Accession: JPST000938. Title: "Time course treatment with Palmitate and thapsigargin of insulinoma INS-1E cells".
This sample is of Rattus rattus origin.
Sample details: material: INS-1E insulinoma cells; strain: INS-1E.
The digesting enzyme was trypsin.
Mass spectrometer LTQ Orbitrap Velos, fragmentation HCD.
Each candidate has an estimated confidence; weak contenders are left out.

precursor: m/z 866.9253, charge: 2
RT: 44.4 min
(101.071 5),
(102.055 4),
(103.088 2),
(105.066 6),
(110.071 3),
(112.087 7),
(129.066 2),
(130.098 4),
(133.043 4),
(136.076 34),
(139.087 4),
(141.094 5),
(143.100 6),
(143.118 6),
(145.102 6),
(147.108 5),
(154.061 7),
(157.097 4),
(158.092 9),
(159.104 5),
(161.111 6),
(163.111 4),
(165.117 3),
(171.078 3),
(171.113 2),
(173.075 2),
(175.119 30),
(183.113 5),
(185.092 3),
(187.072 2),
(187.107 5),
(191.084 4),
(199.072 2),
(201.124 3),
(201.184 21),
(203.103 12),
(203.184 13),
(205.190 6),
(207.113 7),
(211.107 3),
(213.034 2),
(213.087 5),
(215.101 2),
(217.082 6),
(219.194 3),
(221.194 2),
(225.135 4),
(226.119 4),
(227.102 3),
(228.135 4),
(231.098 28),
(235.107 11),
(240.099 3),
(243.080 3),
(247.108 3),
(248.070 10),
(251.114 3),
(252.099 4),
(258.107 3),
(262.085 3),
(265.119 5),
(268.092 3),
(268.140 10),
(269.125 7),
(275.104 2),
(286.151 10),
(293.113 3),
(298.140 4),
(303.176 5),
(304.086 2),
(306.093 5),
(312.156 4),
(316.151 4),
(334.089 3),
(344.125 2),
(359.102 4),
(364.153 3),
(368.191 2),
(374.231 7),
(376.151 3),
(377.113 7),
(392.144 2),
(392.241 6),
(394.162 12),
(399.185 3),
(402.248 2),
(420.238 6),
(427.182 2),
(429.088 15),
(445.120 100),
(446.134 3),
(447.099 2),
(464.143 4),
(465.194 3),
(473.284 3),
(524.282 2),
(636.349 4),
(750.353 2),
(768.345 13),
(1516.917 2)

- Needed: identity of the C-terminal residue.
  Arginine [R].

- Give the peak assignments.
  101.071 → Q immonium
102.055 → E immonium
112.087 → R-NH3 immonium
133.043 → C(cam) immonium
136.076 → Y immonium
158.092 → y1-NH3
175.119 → y1
286.151 → y2-NH3
303.176 → y2
392.241 → b1
402.248 → y3
473.284 → y4
524.282 → a2
636.349 → y5
750.353 → b4-H2O
768.345 → b4

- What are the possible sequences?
  [+304.2054]-SC[+57.0215]TDVTEYAVQR (0.99)

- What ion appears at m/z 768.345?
  m/z 768.345 represents b4, namely the first 4 residues (SCTD), charge 1+.